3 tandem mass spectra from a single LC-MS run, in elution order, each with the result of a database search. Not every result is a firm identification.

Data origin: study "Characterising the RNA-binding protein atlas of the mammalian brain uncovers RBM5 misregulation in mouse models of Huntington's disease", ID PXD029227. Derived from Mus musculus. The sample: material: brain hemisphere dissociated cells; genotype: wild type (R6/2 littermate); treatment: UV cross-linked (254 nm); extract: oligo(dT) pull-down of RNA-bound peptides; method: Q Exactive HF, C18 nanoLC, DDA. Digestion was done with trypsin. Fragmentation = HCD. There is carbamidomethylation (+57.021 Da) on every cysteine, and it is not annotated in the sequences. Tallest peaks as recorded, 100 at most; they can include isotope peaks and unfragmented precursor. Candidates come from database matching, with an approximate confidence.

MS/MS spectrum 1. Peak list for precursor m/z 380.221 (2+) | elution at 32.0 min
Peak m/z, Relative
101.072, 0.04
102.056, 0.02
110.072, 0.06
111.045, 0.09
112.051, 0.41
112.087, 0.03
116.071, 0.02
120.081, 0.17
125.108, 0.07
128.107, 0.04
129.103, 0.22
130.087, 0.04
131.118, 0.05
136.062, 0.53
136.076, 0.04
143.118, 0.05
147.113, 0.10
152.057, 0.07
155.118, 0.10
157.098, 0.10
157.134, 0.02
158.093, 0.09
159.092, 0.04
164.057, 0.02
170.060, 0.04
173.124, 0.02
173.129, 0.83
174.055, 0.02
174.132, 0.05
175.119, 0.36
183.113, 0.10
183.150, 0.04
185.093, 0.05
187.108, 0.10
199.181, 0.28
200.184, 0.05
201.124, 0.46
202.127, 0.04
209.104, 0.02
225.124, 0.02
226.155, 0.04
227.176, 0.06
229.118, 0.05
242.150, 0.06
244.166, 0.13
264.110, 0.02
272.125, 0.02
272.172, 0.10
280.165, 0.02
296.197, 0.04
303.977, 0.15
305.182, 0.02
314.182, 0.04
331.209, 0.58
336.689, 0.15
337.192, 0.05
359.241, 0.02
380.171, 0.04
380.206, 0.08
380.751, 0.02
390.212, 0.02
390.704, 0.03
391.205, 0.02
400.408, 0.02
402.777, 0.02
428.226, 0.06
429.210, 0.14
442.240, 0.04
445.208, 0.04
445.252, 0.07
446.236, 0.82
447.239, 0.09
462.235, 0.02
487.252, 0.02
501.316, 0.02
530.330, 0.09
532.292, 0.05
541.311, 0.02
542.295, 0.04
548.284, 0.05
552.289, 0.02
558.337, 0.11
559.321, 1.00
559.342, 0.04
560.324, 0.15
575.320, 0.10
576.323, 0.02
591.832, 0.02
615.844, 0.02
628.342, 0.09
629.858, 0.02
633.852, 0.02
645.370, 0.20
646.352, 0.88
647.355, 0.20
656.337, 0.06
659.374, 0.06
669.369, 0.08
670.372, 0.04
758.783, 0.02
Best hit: no confident match

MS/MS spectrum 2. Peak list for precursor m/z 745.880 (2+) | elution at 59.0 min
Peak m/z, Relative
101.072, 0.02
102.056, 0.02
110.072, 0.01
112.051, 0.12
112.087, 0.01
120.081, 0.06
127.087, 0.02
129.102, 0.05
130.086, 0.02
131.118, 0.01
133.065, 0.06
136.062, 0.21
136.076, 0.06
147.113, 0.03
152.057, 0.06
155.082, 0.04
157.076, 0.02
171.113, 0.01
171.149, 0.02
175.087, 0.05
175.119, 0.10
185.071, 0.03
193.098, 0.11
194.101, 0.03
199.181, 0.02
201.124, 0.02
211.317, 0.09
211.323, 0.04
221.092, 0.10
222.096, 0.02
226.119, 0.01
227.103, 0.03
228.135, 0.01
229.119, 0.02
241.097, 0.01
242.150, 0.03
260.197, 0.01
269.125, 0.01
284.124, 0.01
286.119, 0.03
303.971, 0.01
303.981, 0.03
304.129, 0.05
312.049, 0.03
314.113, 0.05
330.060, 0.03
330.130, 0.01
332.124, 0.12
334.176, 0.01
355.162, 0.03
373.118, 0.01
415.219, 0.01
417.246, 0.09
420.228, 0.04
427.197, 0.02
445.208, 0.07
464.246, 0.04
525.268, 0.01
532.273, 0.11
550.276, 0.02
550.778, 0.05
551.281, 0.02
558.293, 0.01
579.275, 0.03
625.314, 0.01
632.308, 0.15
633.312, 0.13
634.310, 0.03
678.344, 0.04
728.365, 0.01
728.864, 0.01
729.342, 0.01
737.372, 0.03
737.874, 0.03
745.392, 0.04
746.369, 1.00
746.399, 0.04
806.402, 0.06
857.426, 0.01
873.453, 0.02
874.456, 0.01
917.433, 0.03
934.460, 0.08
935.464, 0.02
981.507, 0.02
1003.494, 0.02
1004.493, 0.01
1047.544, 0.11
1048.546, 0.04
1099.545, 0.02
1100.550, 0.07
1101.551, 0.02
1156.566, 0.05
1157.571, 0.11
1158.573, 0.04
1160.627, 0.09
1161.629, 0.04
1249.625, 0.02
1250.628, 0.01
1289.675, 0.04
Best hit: no confident match

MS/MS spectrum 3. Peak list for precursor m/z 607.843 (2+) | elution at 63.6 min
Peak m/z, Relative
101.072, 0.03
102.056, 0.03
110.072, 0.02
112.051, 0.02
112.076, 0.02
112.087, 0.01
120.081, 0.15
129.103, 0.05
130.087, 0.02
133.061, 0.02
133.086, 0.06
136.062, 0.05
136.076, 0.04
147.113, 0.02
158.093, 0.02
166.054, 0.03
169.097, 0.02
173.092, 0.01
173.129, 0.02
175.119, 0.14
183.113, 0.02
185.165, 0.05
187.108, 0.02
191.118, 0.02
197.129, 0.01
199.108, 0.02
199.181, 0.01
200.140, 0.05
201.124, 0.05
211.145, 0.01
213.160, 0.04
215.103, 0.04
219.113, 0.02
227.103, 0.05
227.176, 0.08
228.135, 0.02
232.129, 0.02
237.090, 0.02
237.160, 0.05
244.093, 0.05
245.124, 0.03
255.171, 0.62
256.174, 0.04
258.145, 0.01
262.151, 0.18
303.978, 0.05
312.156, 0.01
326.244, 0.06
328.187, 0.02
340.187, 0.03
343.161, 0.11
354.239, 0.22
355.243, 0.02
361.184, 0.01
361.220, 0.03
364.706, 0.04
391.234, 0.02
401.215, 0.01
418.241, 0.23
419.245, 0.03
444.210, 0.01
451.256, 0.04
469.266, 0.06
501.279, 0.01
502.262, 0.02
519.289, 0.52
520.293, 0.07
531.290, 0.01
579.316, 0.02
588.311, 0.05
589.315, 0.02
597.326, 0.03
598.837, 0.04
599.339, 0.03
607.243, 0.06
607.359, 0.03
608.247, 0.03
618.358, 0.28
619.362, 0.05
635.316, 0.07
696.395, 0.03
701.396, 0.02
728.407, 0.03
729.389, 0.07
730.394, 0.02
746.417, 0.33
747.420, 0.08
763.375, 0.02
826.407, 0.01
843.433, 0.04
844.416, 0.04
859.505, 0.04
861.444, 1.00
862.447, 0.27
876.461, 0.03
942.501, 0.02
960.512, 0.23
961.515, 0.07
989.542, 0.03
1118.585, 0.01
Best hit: unidentified